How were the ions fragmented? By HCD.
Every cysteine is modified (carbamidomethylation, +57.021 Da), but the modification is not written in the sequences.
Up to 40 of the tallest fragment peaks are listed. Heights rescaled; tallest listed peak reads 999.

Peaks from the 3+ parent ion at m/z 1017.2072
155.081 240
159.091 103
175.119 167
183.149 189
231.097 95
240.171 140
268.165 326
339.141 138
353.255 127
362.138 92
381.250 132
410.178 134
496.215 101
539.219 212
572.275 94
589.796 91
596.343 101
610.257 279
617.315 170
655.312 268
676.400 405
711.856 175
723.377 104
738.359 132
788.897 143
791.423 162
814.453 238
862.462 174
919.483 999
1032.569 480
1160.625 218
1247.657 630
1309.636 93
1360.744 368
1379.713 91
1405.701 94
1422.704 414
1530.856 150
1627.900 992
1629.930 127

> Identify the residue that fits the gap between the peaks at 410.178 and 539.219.
The residue mass of glutamate (E) is 129.043, which matches the gap of 129.041.

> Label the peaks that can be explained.
175.119 = y1, 676.400 = y6, 791.423 = y7, 862.462 = y8, 919.483 = y9, 1032.569 = y10, 1160.625 = y11, 1247.657 = y12, 1360.744 = y13, 1530.856 = y15, 1627.900 = y16, 814.453 = y16(2+), 339.141 = b3, 410.178 = b4, 539.219 = b5, 610.257 = b6, 738.359 = b7, 589.796 = b11(2+), 655.312 = b12(2+), 1422.704 = b13, 711.856 = b13(2+), 788.897 = b15(2+), 155.081 = PG internal, 231.097 = TE internal, 268.165 = LPG internal, 362.138 = TEM internal, 381.250 = LPGI internal, 572.275 = PITEM internal, 596.343 = PGILSQ internal

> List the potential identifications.
[Carbamyl]-TGHAEAKPITEMLPGILSQLGADSLTSLR (firm)